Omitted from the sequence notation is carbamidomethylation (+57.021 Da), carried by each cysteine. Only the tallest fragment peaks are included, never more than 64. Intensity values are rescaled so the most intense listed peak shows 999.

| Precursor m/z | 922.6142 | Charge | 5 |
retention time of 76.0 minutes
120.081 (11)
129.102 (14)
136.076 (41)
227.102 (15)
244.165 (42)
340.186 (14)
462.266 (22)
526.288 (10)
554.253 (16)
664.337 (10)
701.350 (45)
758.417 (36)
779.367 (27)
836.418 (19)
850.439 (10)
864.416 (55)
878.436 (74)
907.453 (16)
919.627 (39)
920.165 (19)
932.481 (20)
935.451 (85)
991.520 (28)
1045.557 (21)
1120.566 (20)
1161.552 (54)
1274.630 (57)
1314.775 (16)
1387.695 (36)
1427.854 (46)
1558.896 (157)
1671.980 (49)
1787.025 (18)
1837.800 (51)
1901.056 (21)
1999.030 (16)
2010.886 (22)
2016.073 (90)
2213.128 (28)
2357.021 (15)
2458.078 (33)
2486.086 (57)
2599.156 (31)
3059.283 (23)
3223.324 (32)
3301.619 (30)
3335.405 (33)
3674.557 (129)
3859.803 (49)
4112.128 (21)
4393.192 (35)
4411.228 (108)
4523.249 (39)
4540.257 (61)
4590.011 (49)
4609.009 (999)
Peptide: RHPYFYAPELLYYAEQYNEILTQCCAEADKESCLTPK and a calcium ion in place of two protons (+37.947 Da), position not fixed by the fragments - 0.40; else none of these - 0.60
Precursor neutral mass: 4608.035 Da
Interpreted peaks: 3674.557 y30; 935.451 b7; 1274.630 b10; 2486.086 b19; 864.416 b6; 1161.552 b9; 1837.800 y30++; 701.350 b5; 244.165 y2; 136.076 Y immonium; 1387.695 b11; 2458.078 a19; 3335.405 y27; 2599.156 b20; 3059.283 y25; 2010.886 y17; 836.418 a6; 907.453 a7; 2357.021 b18; 340.186 PEL internal; 129.102 y1-H2O; 120.081 F immonium

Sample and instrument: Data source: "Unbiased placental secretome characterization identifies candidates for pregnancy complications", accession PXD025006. The sample analysed here came from Mus musculus. enzyme=trypsin. The instrument in this experiment was Q Exactive.